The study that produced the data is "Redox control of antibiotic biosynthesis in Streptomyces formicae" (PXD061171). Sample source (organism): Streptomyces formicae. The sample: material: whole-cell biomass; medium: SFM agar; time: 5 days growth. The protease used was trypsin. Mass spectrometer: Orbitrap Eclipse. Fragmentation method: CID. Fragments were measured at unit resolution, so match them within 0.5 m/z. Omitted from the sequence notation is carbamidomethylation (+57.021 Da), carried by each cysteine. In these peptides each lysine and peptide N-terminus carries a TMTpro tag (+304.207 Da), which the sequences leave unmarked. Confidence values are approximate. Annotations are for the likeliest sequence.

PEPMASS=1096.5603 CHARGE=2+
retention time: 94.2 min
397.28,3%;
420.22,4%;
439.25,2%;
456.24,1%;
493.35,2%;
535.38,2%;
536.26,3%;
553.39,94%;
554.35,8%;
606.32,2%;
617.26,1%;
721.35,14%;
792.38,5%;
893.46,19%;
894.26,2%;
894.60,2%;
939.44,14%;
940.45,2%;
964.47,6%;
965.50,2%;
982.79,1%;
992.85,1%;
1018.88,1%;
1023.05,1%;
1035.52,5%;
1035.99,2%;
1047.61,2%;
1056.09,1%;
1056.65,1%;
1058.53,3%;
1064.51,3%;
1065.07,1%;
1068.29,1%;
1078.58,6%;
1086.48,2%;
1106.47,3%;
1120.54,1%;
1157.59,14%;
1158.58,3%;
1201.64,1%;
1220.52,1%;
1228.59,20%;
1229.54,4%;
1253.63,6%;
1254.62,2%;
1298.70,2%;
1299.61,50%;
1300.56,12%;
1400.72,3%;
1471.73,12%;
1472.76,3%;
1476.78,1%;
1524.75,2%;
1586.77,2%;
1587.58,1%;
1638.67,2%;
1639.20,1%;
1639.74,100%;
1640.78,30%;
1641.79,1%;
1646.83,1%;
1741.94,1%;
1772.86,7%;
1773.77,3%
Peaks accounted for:
456.24 → y4
553.39 → y5 +P
893.46 → y8 +PQD
964.47 → y9 +A
1035.52 → y10 +A
1106.47 → y11 +A
1253.63 → y12 +F
1400.72 → y13 +F
1471.73 → y14 +A
1586.77 → y15 +D
1772.86 → y16 +W
420.22 → b1 +D
606.32 → b2 +W
721.35 → b3 +D
792.38 → b4 +A
939.44 → b5 +F
1086.48 → b6 +F
1157.59 → b7 +A
1228.59 → b8 +A
1299.61 → b9 +A
1524.75 → b11 +PQ
1639.74 → b12 +D
535.38 → y5-H2O
536.26 → y5-NH3
1058.53 → a6
554.35 → y5 isotope
894.26 → y8 isotope
940.45 → b5 isotope
965.50 → y9 isotope
1158.58 → b7 isotope
1229.54 → b8 isotope
1254.62 → y12 isotope
1300.56 → b9 isotope
1472.76 → y14 isotope
1587.58 → y15 isotope
1640.78 → b12 isotope
1773.77 → y16 isotope
Best candidate: DWDAFFAAAPQDPPLAR (high, 99%)
Molecular formula: C96[13C]7H147N23[15N]2O28 | Matched intensity: 91% | Protein match: Polynucleotide kinase PNKP phosphatase domain-containing protein (KY5_7462, A0A291QKX8) | Residues: 58-74 | Species: Streptomyces formicae | Neutral mass: 2191.106 Da